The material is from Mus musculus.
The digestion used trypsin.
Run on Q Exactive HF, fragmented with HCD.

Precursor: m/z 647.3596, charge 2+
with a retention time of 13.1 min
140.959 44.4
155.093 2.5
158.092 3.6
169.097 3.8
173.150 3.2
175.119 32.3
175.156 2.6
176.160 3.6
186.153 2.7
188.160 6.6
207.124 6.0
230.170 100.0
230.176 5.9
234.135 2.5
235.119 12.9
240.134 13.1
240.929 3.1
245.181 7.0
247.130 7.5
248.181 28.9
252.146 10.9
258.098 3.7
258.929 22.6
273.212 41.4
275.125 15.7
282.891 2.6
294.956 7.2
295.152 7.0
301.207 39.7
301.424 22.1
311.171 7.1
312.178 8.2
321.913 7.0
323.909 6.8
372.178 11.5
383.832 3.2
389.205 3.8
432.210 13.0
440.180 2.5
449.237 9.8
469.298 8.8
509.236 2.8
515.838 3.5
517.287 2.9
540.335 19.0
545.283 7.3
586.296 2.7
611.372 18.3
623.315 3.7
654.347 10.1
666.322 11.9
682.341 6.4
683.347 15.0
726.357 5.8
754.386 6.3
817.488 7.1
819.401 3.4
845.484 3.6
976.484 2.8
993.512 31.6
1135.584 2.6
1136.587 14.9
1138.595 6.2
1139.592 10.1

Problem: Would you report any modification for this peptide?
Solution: Yes. Modification list: a TMT 6/10/11-plex tag on the N-terminus.

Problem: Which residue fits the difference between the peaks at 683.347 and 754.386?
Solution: The spacing comes out at 71.039. That corresponds to alanine (A), residue mass 71.037.

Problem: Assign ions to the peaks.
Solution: 175.119 -> y1, 312.178 -> y2, 449.237 -> y3, 586.296 -> y4, 683.347 -> y5, 754.386 -> y6, 993.512 -> y9, 301.207 -> b1, 469.298 -> b3, 540.335 -> b4, 611.372 -> b5, 845.484 -> b7, 158.092 -> y1-NH3, 295.152 -> y2-NH3, 432.210 -> y3-NH3, 666.322 -> y5-NH3, 976.484 -> y9-NH3, 273.212 -> a1, 817.488 -> a7, 240.134 -> int(PAA), 311.171 -> int(PAAA), 372.178 -> int(PHH), 509.236 -> int(PHHH), 545.283 -> int(PAAAPH), 230.170 -> tag ion

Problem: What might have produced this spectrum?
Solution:
- [+229.1629]-APAAAPHHHR: high

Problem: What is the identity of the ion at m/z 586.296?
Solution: The ion observed at m/z 586.296 is y4. It represents the last 4 residues (HHHR), charge 1+.

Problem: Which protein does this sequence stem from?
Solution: Glutamate receptor ionotropic, NMDA 2D (Grin2d, Q03391), residues 1230 to 1239.

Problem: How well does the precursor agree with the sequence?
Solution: The calculated m/z equals 647.3599; accordingly, the error equals -0.5 ppm.